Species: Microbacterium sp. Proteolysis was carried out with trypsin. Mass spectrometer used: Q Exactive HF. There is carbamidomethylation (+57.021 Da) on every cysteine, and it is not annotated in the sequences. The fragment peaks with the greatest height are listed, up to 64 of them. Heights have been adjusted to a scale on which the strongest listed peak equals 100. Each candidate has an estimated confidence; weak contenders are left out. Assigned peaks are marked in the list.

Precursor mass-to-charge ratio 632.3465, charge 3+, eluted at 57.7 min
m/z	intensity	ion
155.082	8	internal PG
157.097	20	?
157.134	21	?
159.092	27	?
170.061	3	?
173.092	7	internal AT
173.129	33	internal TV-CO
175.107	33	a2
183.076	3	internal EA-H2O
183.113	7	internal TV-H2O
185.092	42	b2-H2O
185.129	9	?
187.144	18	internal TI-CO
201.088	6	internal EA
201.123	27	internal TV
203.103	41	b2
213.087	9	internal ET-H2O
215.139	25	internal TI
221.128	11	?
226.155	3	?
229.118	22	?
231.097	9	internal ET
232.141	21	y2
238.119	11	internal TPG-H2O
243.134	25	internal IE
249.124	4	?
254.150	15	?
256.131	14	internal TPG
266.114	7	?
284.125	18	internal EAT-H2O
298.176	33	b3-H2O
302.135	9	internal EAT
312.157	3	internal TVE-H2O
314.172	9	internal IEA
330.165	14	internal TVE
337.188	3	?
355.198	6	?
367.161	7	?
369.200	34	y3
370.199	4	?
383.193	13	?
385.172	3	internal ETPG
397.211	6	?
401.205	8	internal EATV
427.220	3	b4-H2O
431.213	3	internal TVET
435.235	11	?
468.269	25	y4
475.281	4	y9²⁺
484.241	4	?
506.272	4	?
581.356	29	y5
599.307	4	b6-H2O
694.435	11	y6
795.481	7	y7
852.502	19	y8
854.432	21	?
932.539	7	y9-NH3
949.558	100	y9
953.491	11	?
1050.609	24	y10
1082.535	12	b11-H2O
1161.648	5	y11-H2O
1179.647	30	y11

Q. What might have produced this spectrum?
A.
1. TTIEATVETPGTILVHGR: 99%
Probably mixed in: IDWDEGVEVGGPHAPYR/3 at m/z 632.97, with b2 229.12, y3 435.24, y4 506.27, y8 854.43, y9 953.49